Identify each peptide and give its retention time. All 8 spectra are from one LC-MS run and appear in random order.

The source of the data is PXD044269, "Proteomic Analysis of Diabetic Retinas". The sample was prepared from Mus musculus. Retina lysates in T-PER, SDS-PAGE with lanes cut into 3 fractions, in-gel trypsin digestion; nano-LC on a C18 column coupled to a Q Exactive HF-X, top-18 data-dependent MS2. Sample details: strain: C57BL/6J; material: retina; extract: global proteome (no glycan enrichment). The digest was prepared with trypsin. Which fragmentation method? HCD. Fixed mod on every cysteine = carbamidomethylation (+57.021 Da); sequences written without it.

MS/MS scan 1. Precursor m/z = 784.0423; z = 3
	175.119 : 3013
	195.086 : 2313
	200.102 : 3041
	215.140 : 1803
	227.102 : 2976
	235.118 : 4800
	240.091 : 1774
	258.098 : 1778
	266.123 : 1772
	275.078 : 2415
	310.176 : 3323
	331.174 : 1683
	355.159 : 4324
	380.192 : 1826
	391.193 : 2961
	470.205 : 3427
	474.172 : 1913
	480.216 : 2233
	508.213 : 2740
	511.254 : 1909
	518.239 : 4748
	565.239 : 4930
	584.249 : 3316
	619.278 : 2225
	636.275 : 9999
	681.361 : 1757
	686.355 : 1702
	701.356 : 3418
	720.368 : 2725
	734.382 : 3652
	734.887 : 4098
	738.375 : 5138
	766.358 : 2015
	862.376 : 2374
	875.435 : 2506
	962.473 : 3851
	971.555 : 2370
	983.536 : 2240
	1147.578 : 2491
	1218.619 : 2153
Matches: {"[Acetyl]-AEQHGAPEQAAAGKSHGGLGGSYK": 0.99}
Annotated peaks: AAG internal at 200.102, HGA internal at 266.123, y2 at 310.176, PEQ internal at 355.159, a4 at 480.216, b4 at 508.213, y5 at 511.254, b5 at 565.239, b6 at 636.275, y7 at 681.361, y8-H2O at 720.368, y8 at 738.375, b8 at 862.376, y9 at 875.435, y10 at 962.473, y12 at 1147.578, y13 at 1218.619
Elution time: 13.6 minutes

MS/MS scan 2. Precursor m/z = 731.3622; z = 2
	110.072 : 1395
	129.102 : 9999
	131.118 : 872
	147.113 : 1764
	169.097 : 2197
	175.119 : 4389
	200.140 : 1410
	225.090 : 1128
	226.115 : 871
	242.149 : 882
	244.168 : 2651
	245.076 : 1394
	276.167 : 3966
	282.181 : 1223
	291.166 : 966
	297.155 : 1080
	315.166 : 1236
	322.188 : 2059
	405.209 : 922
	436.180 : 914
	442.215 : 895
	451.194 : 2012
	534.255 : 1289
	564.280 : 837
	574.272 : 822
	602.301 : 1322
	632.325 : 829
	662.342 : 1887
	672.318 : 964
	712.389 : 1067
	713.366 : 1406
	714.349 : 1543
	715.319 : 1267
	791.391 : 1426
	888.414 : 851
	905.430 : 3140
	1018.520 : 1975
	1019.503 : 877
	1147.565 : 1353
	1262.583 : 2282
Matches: {"AKDELNEKEETR": 0.99}
Annotated peaks: y1 at 175.119, b2 at 200.140, DE internal at 245.076, y2 at 276.167, b3-H2O at 297.155, b3 at 315.166, y3 at 405.209, y4 at 534.255, y5 at 662.342, y6 at 791.391, y7-NH3 at 888.414, y7 at 905.430, y8 at 1018.520, y9 at 1147.565, y10 at 1262.583
Elution time: 11.9 minutes

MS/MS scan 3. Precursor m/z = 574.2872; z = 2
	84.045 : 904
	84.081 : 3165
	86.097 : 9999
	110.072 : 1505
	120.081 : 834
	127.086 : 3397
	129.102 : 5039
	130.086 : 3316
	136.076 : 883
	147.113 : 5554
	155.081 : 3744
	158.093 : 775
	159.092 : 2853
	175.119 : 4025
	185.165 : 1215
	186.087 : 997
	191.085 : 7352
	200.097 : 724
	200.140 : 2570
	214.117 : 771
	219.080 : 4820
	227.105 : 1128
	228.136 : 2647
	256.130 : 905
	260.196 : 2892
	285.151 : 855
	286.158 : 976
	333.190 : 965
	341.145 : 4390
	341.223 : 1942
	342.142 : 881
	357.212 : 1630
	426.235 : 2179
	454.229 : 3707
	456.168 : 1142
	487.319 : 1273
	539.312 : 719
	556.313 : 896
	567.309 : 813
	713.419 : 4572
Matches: {"M[Oxidation]ATDPENIIK": 0.99}
Annotated peaks: imm(E-H2O) at 84.045, imm(K-NH3) at 84.081, imm(L/I) at 86.097, y1-H2O at 129.102, y1-NH3 at 130.086, y1 at 147.113, b2-CH4SO at 155.081, a2 at 191.085, NI-CO internal at 200.140, b2 at 219.080, NI internal at 228.136, b3-CH4SO at 256.130, y2 at 260.196, PEN internal at 341.145, y6 2+ at 357.212, PENI internal at 454.229, DPEN internal at 456.168, y4 at 487.319, PENII internal at 567.309, y6 at 713.419
Elution time: 20.3 minutes

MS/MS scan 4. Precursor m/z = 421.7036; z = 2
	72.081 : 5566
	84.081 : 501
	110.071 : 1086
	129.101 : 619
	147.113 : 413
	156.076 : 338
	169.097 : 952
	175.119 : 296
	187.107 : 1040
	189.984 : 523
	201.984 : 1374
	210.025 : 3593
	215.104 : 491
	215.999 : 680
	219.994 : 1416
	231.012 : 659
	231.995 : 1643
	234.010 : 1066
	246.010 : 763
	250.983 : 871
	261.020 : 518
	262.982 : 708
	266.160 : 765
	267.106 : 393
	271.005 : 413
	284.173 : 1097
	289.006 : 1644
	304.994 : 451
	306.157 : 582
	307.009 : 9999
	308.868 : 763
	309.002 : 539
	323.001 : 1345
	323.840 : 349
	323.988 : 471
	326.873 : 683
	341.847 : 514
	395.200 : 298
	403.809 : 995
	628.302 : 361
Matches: {"VDSQEHK": 0.95}
Annotated peaks: imm(V) at 72.081, imm(K-NH3) at 84.081, imm(H) at 110.071, y1-H2O at 129.101, y1 at 147.113, a2 at 187.107, b2 at 215.104, y2-H2O at 266.160, y2 at 284.173, y3-H2O at 395.200, y5 at 628.302
Elution time: 4.8 minutes

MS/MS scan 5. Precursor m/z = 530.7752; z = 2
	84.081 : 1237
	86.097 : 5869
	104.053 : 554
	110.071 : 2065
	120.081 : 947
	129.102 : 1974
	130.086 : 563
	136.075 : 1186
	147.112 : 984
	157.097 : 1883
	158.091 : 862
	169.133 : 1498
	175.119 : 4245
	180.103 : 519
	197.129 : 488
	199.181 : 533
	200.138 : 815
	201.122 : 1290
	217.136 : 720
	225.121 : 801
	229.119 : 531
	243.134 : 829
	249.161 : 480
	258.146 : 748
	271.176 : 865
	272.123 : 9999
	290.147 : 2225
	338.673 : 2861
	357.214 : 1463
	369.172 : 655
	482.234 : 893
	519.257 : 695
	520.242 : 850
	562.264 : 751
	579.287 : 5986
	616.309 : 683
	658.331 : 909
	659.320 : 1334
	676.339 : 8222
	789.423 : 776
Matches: {"VGDLPPGSYR": 0.99}
Annotated peaks: imm(L/I) at 86.097, a2 at 129.102, imm(Y) at 136.075, b2 at 157.097, y1-NH3 at 158.091, y1 at 175.119, DL-CO internal at 201.122, DL internal at 229.119, b3 at 272.123, y5 2+ at 290.147, y6 2+ at 338.673, y4 at 482.234, y5-NH3 at 562.264, y5 at 579.287, y6-H2O at 658.331, y6 at 676.339, y7 at 789.423
Elution time: 19.3 minutes

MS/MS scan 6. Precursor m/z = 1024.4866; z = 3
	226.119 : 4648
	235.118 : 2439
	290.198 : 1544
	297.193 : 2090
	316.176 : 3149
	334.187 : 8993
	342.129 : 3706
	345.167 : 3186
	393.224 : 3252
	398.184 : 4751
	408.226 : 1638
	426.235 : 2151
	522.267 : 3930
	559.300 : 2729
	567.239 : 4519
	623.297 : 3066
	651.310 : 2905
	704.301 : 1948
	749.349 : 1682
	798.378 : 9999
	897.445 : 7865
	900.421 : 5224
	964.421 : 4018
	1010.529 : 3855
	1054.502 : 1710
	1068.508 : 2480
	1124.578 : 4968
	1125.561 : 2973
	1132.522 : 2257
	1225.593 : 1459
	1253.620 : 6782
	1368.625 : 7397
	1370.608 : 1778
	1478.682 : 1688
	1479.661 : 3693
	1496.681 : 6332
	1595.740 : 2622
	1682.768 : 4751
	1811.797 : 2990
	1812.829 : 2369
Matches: {"LM[Oxidation]HPQPEDPAKESVQDENLVFEEFAR": 0.99}
Annotated peaks: PQ internal at 226.119, HP internal at 235.118, PAK internal at 297.193, b3-CH4SO at 334.187, PED internal at 342.129, y3 at 393.224, b3 at 398.184, PAKE internal at 426.235, y4 at 522.267, b5-CH4SO at 559.300, PQPED internal at 567.239, b5 at 623.297, y5 at 651.310, y6 at 798.378, y7 at 897.445, b8-CH4SO at 900.421, b8 at 964.421, y8 at 1010.529, y18 2+ at 1054.502, b10-CH4SO at 1068.508, y9 at 1124.578, b10 at 1132.522, y10 at 1253.620, y11 at 1368.625, y12-H2O at 1478.682, y25 2+ at 1479.661, y12 at 1496.681, y13 at 1595.740
Elution time: 30.6 minutes

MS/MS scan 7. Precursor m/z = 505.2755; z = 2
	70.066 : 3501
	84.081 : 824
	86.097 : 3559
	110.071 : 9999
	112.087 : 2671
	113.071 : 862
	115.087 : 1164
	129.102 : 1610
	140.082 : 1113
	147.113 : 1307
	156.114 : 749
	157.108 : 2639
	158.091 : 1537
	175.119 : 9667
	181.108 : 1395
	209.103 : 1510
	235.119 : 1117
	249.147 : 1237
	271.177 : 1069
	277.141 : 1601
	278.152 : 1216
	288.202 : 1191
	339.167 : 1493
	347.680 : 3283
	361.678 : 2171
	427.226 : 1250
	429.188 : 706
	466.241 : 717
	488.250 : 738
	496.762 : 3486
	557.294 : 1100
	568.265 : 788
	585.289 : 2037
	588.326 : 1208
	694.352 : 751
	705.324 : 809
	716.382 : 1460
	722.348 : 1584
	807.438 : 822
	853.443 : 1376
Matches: {"RHQYHIR": 0.99}
Annotated peaks: imm(L/I) at 86.097, imm(H) at 110.071, imm(R-NH3) at 112.087, y1-H2O at 157.108, y1-NH3 at 158.091, y1 at 175.119, y2-NH3 at 271.177, b2-NH3 at 277.141, y2 at 288.202, b5 2+ at 361.678, y6 2+ at 427.226, HQY internal at 429.188, precursor-NH3 2+ at 496.762, a4 at 557.294, b4-NH3 at 568.265, b4 at 585.289, y4 at 588.326, a5 at 694.352, b5-NH3 at 705.324, y5 at 716.382, b5 at 722.348, y6 at 853.443
Elution time: 12.1 minutes

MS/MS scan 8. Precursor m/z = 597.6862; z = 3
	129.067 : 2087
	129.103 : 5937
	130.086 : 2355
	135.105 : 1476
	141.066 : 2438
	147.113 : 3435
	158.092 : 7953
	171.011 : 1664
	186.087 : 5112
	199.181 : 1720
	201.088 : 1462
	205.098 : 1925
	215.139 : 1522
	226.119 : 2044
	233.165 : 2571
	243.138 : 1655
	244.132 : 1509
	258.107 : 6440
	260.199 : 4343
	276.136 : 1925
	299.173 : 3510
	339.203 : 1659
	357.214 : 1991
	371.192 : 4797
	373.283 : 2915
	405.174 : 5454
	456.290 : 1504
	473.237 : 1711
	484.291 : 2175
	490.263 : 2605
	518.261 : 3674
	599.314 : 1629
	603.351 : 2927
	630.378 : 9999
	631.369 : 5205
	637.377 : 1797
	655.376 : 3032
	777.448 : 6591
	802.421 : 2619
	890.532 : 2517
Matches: {"NAIDKLFVLFGAEILK": 0.99}
Annotated peaks: GA internal at 129.067, y1-H2O at 129.103, y1-NH3 at 130.086, y1 at 147.113, a2 at 158.092, b2 at 186.087, AE internal at 201.088, FG internal at 205.098, GAE internal at 258.107, y2 at 260.199, FGA internal at 276.136, b3 at 299.173, IDK internal at 357.214, GAEI internal at 371.192, y3 at 373.283, FGAE internal at 405.174, y6 at 630.378, b6-H2O at 637.377, b6 at 655.376, y7 at 777.448, y8 at 890.532
Elution time: 42.0 minutes